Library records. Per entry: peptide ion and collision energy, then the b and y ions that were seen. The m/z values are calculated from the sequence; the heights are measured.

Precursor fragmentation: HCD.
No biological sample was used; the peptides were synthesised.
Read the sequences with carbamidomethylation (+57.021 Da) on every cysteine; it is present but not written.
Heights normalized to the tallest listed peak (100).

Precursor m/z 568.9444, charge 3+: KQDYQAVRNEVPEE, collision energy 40
{148.060, 96} = y1
{257.161, 14} = b2
{277.103, 16} = y2
{372.188, 20} = b3
{374.156, 100} = y3
{495.262, 11} = b8²⁺
{535.251, 7} = b4
{552.283, 31} = b9²⁺
{616.805, 98} = b10²⁺
{663.310, 4} = b5
{666.339, 22} = b11²⁺
{734.347, 6} = b6
{833.415, 20} = b7
{1232.602, 11} = b10

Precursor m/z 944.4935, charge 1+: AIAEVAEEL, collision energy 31
{132.102, 5} = y1
{185.128, 28} = b2
{256.166, 40} = b3
{261.145, 9} = y2
{385.208, 100} = b4
{390.187, 5} = y3
{484.277, 39} = b5
{555.314, 23} = b6
{684.356, 12} = b7
{813.399, 4} = b8

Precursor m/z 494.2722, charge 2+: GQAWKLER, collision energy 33
{175.119, 36} = y1
{186.087, 100} = b2
{257.124, 45} = b3
{273.174, 4} = y4²⁺
{304.162, 16} = y2
{366.214, 16} = y5²⁺
{401.732, 37} = y6²⁺
{417.246, 54} = y3
{443.204, 4} = b4
{465.761, 4} = y7²⁺
{545.341, 74} = y4
{684.383, 2} = b6
{731.420, 57} = y5
{802.457, 73} = y6
{813.425, 2} = b7

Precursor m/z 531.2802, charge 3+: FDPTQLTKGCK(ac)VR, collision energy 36
{175.119, 43} = y1
{263.103, 21} = b2
{274.187, 5} = y2
{395.224, 17} = y6²⁺
{445.747, 21} = y7²⁺
{502.289, 19} = y8²⁺
{566.319, 22} = y9²⁺
{604.324, 13} = y4
{616.843, 73} = y10²⁺
{661.345, 100} = y5
{665.369, 64} = y11²⁺
{722.882, 6} = y12²⁺
{789.440, 49} = y6
{890.488, 77} = y7
{1003.572, 39} = y8
{1131.630, 14} = y9
{1232.678, 6} = y10

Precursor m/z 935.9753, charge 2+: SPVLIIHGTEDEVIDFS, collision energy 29
{185.092, 17} = b2
{253.118, 44} = y2
{284.160, 21} = b3
{368.145, 10} = y3
{397.245, 23} = b4
{481.229, 12} = y4
{510.329, 18} = b5
{581.809, 13} = b11²⁺
{646.330, 100} = b12²⁺
{695.864, 39} = b13²⁺
{752.406, 12} = b14²⁺
{760.472, 16} = b7
{809.920, 25} = b15²⁺
{883.454, 14} = b16²⁺
{1047.583, 23} = b10
{1162.610, 14} = b11
{1291.653, 83} = b12
{1390.721, 92} = b13
{1474.706, 9} = y13
{1503.805, 27} = b14
{1618.832, 25} = b15